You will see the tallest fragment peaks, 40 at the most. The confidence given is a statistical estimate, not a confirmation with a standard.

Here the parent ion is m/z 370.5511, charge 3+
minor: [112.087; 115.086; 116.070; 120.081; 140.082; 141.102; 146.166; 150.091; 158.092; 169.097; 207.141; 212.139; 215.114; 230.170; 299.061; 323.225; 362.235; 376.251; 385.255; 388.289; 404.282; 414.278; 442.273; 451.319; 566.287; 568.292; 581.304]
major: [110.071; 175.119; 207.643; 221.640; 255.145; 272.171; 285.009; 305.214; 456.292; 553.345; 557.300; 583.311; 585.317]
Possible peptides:
  [TMTpro]-HDPALPR - 0.99
Modified residues: a TMTpro tag on the N-terminus | Elemental formula: C43[13C]7H81N13[15N]2O13 | Theoretical neutral mass: 1108.6314 Da | Mass error: +0.1 ppm | Explained intensity: 55% | Bonds covered: 6 of 6 | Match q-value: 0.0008 | Stretches of unproven order: none
Fragment matches:
ion	m/z
Imm-H	110.071
whole tag	305.214
y1	175.119
y2-NH3	255.145
y5	553.345
y4	456.292
b1 2+	221.640
y2	272.171
b2	557.300
PA internal	169.097
y1-NH3	158.092
y3	385.255
b1	442.273
a1	414.278
PA-CO internal	141.102
Imm-R-NH3	112.087

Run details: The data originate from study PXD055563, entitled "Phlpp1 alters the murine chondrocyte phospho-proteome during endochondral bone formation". Organism of origin: Mus musculus. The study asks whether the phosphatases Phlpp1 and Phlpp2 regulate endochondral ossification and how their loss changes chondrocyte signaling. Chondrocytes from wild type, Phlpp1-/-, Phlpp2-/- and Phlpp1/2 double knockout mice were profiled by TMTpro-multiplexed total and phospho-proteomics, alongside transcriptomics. Conditions of this sample: material: chondrocytes; extract: total protein (unenriched); fraction: 05. Proteins were cut into peptides with trypsin. Acquisition was done on Orbitrap Fusion Lumos.